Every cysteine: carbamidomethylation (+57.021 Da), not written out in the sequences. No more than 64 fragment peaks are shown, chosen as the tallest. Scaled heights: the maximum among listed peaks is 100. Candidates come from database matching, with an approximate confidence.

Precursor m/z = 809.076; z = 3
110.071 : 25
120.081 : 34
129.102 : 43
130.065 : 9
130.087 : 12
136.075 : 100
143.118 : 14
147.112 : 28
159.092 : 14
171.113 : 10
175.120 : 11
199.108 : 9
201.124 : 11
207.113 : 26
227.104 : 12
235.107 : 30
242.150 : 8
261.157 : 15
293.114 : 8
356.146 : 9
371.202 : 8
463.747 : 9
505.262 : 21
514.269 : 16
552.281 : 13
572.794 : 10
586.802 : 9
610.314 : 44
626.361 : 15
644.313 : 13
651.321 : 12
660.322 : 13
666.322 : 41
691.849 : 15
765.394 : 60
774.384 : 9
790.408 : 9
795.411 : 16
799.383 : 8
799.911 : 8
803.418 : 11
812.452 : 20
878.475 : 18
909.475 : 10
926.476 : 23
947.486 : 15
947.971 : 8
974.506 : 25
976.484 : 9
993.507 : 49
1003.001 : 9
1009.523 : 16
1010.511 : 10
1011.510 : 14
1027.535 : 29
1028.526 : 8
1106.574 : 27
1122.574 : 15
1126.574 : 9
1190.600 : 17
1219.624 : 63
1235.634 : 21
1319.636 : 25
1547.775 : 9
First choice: QIREVWNTYELDLVNYQNK
Assignment confidence: 99%
Cleavages seen: 14 of 18; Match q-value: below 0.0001; Neutral mass: 2424.206 Da
Labelled peaks:
136.075,immonium Y
765.394,y6
993.507,y8
129.102,y1-18
666.322,y5
1027.535,b8
147.112,y1
1106.574,y9
1319.636,b10
926.476,b7
505.262,b8-18(2+)
1235.634,y10
812.452,b6
878.475,y7
1190.600,b9
514.269,b8(2+)
1009.523,b8-18
795.411,b6-17
261.157,y2
626.361,b5
159.092,immonium W
660.322,b10(2+)
552.281,y4
651.321,b10-18(2+)
130.087,y1-17
909.475,b7-17
1010.511,b8-17
976.484,y8-17
774.384,b12(2+)
586.802,b9-18(2+)
1547.775,b12
463.747,b7(2+)
242.150,b2
293.114,internal YE
371.202,y3-18

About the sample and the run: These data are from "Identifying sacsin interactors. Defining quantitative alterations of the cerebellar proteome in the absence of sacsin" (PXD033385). The study covers Homo sapiens and Mus musculus. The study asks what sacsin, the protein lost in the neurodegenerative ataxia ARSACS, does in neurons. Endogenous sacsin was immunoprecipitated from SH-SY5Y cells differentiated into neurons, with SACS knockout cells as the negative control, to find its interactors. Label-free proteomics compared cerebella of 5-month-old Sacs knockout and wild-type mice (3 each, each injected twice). Experimental condition: strain: C57BL/6; material: cerebellum; genotype: wild type; extract: whole tissue lysate (8 M urea); method: Orbitrap Exploris 480. enzyme=trypsin. Tandem mass spectra were obtained by HCD.